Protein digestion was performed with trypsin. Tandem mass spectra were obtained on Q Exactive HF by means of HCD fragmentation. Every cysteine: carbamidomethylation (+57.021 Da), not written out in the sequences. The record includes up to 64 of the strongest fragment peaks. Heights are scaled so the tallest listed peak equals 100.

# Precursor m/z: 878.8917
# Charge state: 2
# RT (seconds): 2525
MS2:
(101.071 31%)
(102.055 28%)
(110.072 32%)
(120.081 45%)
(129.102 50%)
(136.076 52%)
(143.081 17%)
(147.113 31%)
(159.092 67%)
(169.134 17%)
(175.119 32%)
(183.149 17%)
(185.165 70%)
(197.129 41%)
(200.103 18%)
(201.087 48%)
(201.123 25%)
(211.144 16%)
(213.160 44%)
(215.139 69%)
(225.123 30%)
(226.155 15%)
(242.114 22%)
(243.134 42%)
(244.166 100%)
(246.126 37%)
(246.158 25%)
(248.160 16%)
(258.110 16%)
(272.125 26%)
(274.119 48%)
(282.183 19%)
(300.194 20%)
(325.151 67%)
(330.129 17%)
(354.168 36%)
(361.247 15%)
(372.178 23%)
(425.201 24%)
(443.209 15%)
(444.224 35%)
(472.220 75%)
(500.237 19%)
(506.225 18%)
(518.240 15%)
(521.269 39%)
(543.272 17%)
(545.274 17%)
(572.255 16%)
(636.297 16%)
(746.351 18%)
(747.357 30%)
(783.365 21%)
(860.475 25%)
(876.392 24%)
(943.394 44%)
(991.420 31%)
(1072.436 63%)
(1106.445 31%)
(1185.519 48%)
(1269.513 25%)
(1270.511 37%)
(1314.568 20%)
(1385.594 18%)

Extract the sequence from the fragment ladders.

With m/z 878.8917 and charge 2+, the precursor has a neutral mass of 1755.769 Da.

For the y series, read from the C-terminus and start from water plus a proton (19.018):
y1 175.119: +156.101 = R
y 521.269: +346.150 = residues left unassigned
y 636.297: +115.028 = D
y 783.365: +147.068 = F
y 943.394: +160.029 = C(+57.02)
y 1072.436: +129.042 = E
y 1185.519: +113.083 = L/I
y 1314.568: +129.049 = E
y 1385.594: +71.026 = A
End of the y ladder to MH+: 371.18 = residues left unassigned

b ions, from the N-terminus, starting at a proton (1.007):
b2 243.134: +242.127 = tentatively E + L/I, or K + N, order unknown
b3 372.178: +129.044 = E
b4 443.209: +71.031 = A
b5 572.255: +129.046 = E

Result: (242.127 Da)EAELECFD(346.150 Da)R, incomplete where a mass is shown. Mass does not tell L from I, so L stands for either.

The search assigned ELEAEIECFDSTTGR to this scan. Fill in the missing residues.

The gap of 242.127 is EL, calculated 242.127.
The gap of 346.150 is STTG, calculated 346.149.
Total: 1755.762 Da calculated, 1755.769 Da from the precursor.

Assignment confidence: secure
Ions assigned: 175.119 [y1]; 521.269 [y5]; 636.297 [y6]; 783.365 [y7]; 943.394 [y8]; 1072.436 [y9]; 1185.519 [y10]; 1314.568 [y11]; 1385.594 [y12]; 243.134 [b2]; 372.178 [b3]; 443.209 [b4]; 572.255 [b5]; 225.123 [b2-H2O]; 354.168 [b3-H2O]; 425.201 [b4-H2O]; 102.055 [a1]; 215.139 [a2]; 330.129 [internal EAE]; 120.081 [imm. F]